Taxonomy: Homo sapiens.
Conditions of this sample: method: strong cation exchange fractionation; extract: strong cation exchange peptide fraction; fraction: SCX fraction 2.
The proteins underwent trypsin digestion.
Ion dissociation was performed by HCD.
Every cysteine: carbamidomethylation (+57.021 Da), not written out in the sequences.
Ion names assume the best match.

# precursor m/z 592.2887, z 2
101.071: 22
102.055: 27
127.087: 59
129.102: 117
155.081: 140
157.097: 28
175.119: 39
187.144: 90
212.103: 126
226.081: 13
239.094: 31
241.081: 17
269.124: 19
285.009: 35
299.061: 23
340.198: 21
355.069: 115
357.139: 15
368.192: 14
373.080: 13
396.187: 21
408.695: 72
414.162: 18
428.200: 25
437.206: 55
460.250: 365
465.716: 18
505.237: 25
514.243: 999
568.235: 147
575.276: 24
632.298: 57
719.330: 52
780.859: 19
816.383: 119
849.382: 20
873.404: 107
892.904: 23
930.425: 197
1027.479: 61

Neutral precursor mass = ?
1182.563 Da, the result of (m/z minus 1.00728) times 2.

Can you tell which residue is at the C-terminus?
Arginine (R)

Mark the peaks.
internal PG-CO (127.087); a(2) (129.102); internal PG (155.081); b(2) (157.097); y(1) (175.119); internal PGG (212.103); a(5) (340.198); internal PSGD (357.139); b(5) (368.192); internal PGGPS (396.187); y(8)++ (408.695); y(9)-H2O++ (428.200); y(9)++ (437.206); y(4) (460.250); y(10)++ (465.716); y(11)-H2O++ (505.237); y(11)++ (514.243); y(5) (575.276); y(6) (632.298); y(7) (719.330); y(8) (816.383); y(9) (873.404); y(10) (930.425); y(11) (1027.479)

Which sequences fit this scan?
GVPGGPSGDPTSR (99%)

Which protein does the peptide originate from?
A disintegrin and metalloproteinase with thrombospondin motifs 15 (ADAMTS15, Q8TE58), residues 161 to 173.

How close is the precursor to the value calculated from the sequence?
Referenced to the computed m/z of 592.2887, the error is -0.1 ppm.